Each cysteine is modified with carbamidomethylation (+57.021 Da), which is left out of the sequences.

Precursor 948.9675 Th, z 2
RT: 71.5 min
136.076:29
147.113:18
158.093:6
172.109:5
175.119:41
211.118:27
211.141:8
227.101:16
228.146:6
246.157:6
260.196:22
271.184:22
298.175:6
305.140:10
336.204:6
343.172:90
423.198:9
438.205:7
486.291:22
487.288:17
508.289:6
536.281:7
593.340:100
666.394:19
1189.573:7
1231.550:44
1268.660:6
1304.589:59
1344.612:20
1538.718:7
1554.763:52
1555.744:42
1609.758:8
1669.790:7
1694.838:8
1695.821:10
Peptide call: ARDPLISFCEDYAALR
Estimated probability: 0.50
Next best: ARDPLLSFCEDYAALR [0.50]
These differ only by I and L, which have the same mass.
Annotated peaks under the best match: y5 593.340, b3 343.172, b11 1304.589, y13 1554.763, y10 1231.550, y1 175.119, imm(Y) 136.076, b2-NH3 211.118, y11 1344.612, b6 666.394, b4-NH3 423.198, y14 1669.790, b5-NH3 536.281, b13 1538.718, b10 1189.573, b2 228.146, y1-NH3 158.093

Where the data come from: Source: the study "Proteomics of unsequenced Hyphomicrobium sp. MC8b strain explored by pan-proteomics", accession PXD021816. The origin of the sample is Hyphomicrobium sp. MC8b. The sample: strain: MC8b; material: cells; medium: mineral minimal medium; time: exponential phase; genome: PRJEB40967. Enzyme used for proteolysis: trypsin. MS/MS acquired on Q Exactive HF.